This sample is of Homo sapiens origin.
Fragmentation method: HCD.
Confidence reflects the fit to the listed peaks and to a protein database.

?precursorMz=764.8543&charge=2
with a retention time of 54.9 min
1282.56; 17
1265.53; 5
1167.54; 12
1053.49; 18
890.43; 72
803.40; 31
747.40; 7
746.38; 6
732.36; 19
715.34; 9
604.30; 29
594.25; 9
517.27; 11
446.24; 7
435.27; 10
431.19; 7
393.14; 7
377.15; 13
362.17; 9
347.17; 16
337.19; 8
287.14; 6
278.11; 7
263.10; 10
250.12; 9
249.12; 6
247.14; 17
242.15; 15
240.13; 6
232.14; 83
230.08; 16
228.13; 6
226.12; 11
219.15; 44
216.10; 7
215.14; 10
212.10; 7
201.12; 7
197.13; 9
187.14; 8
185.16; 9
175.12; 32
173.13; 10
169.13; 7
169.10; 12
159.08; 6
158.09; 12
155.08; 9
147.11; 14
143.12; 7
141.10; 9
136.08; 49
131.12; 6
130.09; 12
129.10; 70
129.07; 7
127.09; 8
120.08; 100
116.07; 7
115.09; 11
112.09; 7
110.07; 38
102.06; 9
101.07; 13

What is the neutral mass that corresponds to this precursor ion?
1527.694 Da; that is (m/z − 1.00728) times 2.

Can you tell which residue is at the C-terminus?
Arginine [R].

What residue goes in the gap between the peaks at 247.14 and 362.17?
A difference of 115.03 is observed; it matches aspartate (D), residue mass 115.03.

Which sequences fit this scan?
VFDNYSAQSAVDGR
Confidence: near certain, 99%
Other possibilities: none close

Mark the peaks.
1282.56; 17 y12
1265.53; 5 y12-NH3
1167.54; 12 y11
1053.49; 18 y10
890.43; 72 y9
803.40; 31 y8
747.40; 7 n/a
746.38; 6 n/a
732.36; 19 y7
715.34; 9 y7-NH3
604.30; 29 y6
594.25; 9 n/a
517.27; 11 y5
446.24; 7 y4
435.27; 10 n/a
431.19; 7 n/a
393.14; 7 internal DNY
377.15; 13 internal FDN
362.17; 9 b3
347.17; 16 y3
337.19; 8 n/a
287.14; 6 internal SAQ
278.11; 7 internal NY
263.10; 10 internal FD
250.12; 9 internal NY-CO
249.12; 6 n/a
247.14; 17 b2
242.15; 15 n/a
240.13; 6 n/a
232.14; 83 y2
230.08; 16 internal DN
228.13; 6 n/a
226.12; 11 n/a
219.15; 44 a2
216.10; 7 internal QS
215.14; 10 n/a
212.10; 7 n/a
201.12; 7 n/a
197.13; 9 n/a
187.14; 8 n/a
185.16; 9 n/a
175.12; 32 y1
173.13; 10 n/a
169.13; 7 n/a
169.10; 12 n/a
159.08; 6 internal SA
158.09; 12 y1-NH3
155.08; 9 n/a
147.11; 14 n/a
143.12; 7 n/a
141.10; 9 n/a
136.08; 49 imm Y
131.12; 6 n/a
130.09; 12 n/a
129.10; 70 n/a
129.07; 7 n/a
127.09; 8 n/a
120.08; 100 imm F
116.07; 7 n/a
115.09; 11 n/a
112.09; 7 imm R-NH3
110.07; 38 n/a
102.06; 9 n/a
101.07; 13 imm Q

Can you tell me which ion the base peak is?
m/z 120.08 corresponds to imm F, i.e. the immonium ion of phenylalanine.

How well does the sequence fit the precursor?
The expected m/z is 764.8550, making the error -0.9 ppm.

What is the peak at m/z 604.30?
mz=604.30; ion=y6; description=the last 6 residues (SAVDGR), charge 1+

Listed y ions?
y1, y2, y3, y4, y5, y6, y7, y8, y9, y10, y11 and y12.